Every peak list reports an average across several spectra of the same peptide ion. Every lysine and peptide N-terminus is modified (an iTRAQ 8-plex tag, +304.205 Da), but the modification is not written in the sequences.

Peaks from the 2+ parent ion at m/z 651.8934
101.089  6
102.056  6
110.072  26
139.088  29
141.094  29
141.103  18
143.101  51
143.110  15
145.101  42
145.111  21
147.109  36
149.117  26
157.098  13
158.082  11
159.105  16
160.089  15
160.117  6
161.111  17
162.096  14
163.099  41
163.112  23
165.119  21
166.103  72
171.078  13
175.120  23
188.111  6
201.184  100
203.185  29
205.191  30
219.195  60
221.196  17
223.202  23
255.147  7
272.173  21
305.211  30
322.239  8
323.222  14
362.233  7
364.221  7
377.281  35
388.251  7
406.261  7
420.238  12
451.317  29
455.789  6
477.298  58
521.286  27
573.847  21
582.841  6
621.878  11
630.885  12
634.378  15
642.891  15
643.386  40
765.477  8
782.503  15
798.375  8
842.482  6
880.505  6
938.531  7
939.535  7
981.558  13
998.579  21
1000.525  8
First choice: TDLIQRPR
Match confidence: good
Chemical formula: C49[13C]7H99N18[15N]O16; Theoretical neutral mass: 1301.7722 Da; Explained intensity: 16%; Backbone bonds with an ion: 5 of 7; Protein match: Delta-aminolevulinic acid dehydratase (hemB, P0ACB2); Species: Escherichia coli; Residues the ladder does not order: I4-R6
Peak annotations: y1 = 175.12; y2-NH3 = 255.15; y2 = 272.17; tag ion = 305.21; b1 = 406.26; b2 = 521.29; b3 = 634.38; prec-H2O^2 = 642.89; prec-NH3^2 = 643.39; y6-NH3 = 765.48; y6 = 782.50; y7-NH3 = 880.51

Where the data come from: The sample analysed here came from Escherichia coli. Method used for fragmentation: HCD.